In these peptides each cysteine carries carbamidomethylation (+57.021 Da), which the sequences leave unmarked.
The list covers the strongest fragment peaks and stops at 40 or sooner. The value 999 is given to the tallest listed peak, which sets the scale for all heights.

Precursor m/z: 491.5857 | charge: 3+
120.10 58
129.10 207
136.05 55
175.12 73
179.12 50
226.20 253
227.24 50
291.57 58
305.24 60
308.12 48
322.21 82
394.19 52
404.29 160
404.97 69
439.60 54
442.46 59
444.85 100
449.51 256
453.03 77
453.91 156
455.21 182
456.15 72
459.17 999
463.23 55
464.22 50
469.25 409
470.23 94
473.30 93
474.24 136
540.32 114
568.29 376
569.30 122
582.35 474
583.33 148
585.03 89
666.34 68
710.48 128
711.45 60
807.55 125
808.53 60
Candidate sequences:
1) S[Phospho]HTFLPKIFFR: fairly confident
2) SHT[Phospho]FLPKIFFR: doubtful
Localization is not certain.
PTMs: phosphorylation on S1; Precursor mass error: -1.7 ppm; Intensity explained: 68%; Bond coverage: 7 of 10; Source protein: 2',3'-cyclic-nucleotide 3'-phosphodiesterase (CNP, P09543); Measured neutral mass: 1471.735 Da; Order taken from the database: S1-H2, T3-L5
Ion assignments for the first candidate: 175.12 y1 +R; 322.21 y2 +F; 469.25 y3 +F; 582.35 y4 +I; 710.48 y5 +K; 807.55 y6 +P; 404.29 y6++; 585.03 y9++ +TFL; 666.34 b5; 308.12 b3-H3PO4; 455.21 b4-H3PO4; 568.29 b5-H3PO4; 453.91 b8-H3PO4++; 459.17 precursor-H3PO4+++; 120.10 imm. F; 456.15 b4-H3PO4 isotope; 470.23 y3 isotope; 569.30 b5-H3PO4 isotope; 583.33 y4 isotope; 711.45 y5 isotope; 808.53 y6 isotope

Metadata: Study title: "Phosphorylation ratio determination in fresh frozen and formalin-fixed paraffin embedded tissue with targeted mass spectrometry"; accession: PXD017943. Origin (species): Homo sapiens. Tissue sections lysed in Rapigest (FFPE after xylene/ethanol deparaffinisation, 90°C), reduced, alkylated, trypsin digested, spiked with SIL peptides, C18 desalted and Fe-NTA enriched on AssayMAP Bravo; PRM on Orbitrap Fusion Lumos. Conditions of this sample: material: formalin-fixed paraffin-embedded brain tissue; clinical group: normal brain. Data were collected on Orbitrap Fusion Lumos. Expect fragment mass errors of up to 0.5 m/z.